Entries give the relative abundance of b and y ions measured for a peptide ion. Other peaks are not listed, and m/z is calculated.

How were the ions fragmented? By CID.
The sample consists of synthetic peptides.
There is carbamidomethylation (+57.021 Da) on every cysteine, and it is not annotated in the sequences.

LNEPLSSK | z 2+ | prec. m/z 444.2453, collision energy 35
[147.113 8] y1
[228.134 47] b2
[234.145 9] y2
[266.160 2] y5^2
[321.177 17] y3
[330.682 4] y6^2
[357.177 40] b3
[387.703 11] y7^2
[434.261 49] y4
[454.230 1] b4
[531.314 87] y5
[567.314 7] b5
[654.346 3] b6
[660.356 100] y6
[741.378 8] b7
[774.399 20] y7

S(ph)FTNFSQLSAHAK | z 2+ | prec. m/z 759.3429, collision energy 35
[218.150 6] y2
[315.074 7] b2
[355.209 23] y3
[416.122 5] b3
[426.246 32] y4
[494.764 11] y9^2
[513.278 75] y5
[530.165 7] b4
[551.786 40] y10^2
[602.309 100] y11^2
[626.362 50] y6
[675.844 44] y12^2
[677.233 50] b5
[686.290 2] b12^2
[841.453 96] y8
[892.324 3] b7
[988.521 46] y9
[1005.408 7] b8
[1092.440 1] b9
[1102.564 36] y10
[1203.612 11] y11
[1300.536 15] b11
[1371.573 10] b12

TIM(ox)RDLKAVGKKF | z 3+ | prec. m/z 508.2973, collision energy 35
[166.086 7] y1
[215.139 3] b2
[294.181 7] y2
[325.205 5] y6^2
[362.174 2] b3
[389.253 5] y7^2
[422.276 3] y3
[437.744 7] b7^2
[445.795 100] y8^2
[473.263 8] b8^2
[479.298 7] y4
[522.797 1] b9^2
[578.366 8] y5
[581.359 2] y10^2
[615.355 20] b11^2
[633.302 46] b5
[649.403 19] y6
[654.876 4] y11^2
[679.403 28] b12^2
[746.387 6] b6
[874.482 2] b7

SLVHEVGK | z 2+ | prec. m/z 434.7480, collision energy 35
[147.113 8] y1
[201.123 53] b2
[204.134 12] y2
[216.626 5] y4^2
[219.129 2] b4^2
[285.156 14] y5^2
[300.192 10] b3
[303.203 20] y3
[333.184 3] b6^2
[334.690 98] y6^2
[361.695 20] b7^2
[391.232 37] y7^2
[566.293 29] b5
[569.304 82] y5
[665.362 14] b6
[668.373 100] y6
[722.383 16] b7

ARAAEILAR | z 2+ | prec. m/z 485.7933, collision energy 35
[175.119 37] y1
[185.614 5] b4^2
[228.146 19] b2
[246.156 8] y2
[299.183 5] b3
[306.677 2] b6^2
[359.240 15] y3
[363.219 6] b7^2
[370.220 8] b4
[372.224 2] y7^2
[398.737 3] b8^2
[450.275 11] y8^2
[472.324 76] y4
[499.262 48] b5
[601.367 19] y5
[612.346 35] b6
[672.404 35] y6
[725.430 48] b7
[743.441 100] y7
[796.468 63] b8

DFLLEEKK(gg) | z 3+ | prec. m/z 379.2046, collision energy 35
[259.650 2] y3^2
[261.156 3] y1
[263.103 35] b2
[324.172 8] y4^2
[437.256 100] y6^2
[438.229 36] b7^2
[489.271 2] b4
[510.790 16] y7^2
[518.293 10] y3
[647.336 15] y4
[760.420 1] y5

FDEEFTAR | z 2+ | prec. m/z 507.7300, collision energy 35
[175.119 7] y1
[246.156 12] y2
[247.640 3] y4^2
[263.103 53] b2
[347.204 33] y3
[392.145 26] b3
[434.196 5] y7^2
[494.272 68] y4
[521.188 15] b4
[623.315 41] y5
[668.256 11] b5
[752.357 100] y6
[769.304 4] b6
[840.341 4] b7
[867.384 18] y7

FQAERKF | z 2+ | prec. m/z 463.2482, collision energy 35
[166.086 4] y1
[276.134 39] b2
[294.181 2] y2
[325.685 2] y5^2
[347.171 7] b3
[380.709 15] b6^2
[389.714 35] y6^2
[450.282 17] y3
[476.214 4] b4
[579.325 13] y4
[632.315 5] b5
[650.362 100] y5
[760.410 4] b6
[778.421 3] y6

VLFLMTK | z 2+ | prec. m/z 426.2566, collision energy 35
[213.160 30] b2
[248.160 1] y2
[360.228 3] b3
[379.201 3] y3
[473.312 1] b4
[492.285 6] y4
[639.353 100] y5
[752.438 5] y6

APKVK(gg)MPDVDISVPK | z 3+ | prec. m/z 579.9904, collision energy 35
[244.166 24] y2
[297.192 3] b3
[319.703 4] b5^2
[329.692 1] y6^2
[343.234 4] y3
[379.226 3] y7^2
[385.223 28] b6^2
[396.261 8] b4
[430.266 11] y4
[433.749 5] b7^2
[485.266 100] y9^2
[491.263 37] b8^2
[540.797 24] b9^2
[543.350 22] y5
[550.786 18] y10^2
[598.311 11] b10^2
[638.398 17] b5
[654.853 15] b11^2
[658.377 38] y6
[671.855 7] y11^2
[698.369 18] b12^2
[721.390 11] y12^2
[747.903 15] b13^2
[757.445 33] y7
[769.439 71] b6
[785.437 41] y13^2
[796.429 3] b14^2
[833.963 9] y14^2
[872.472 12] y8
[969.525 45] y9
[981.519 1] b8
[1100.566 3] y10

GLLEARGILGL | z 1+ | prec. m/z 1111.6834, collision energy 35
[413.239 1] b4
[484.277 2] b5
[628.414 3] y6
[640.378 26] b6
[697.399 4] b7
[699.451 100] y7
[810.483 6] b8
[828.494 4] y8
[923.567 8] b9
[941.578 4] y9
[980.589 14] b10
[1054.662 1] y10

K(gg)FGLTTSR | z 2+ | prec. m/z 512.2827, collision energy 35
[175.119 1] y1
[262.151 4] y2
[363.199 9] y3
[390.214 28] b2
[391.214 5] y7^2
[447.235 7] b3
[464.246 27] y4
[560.319 14] b4
[577.330 8] y5
[634.352 100] y6
[661.367 4] b5
[762.414 2] b6
[781.420 13] y7
[849.446 1] b7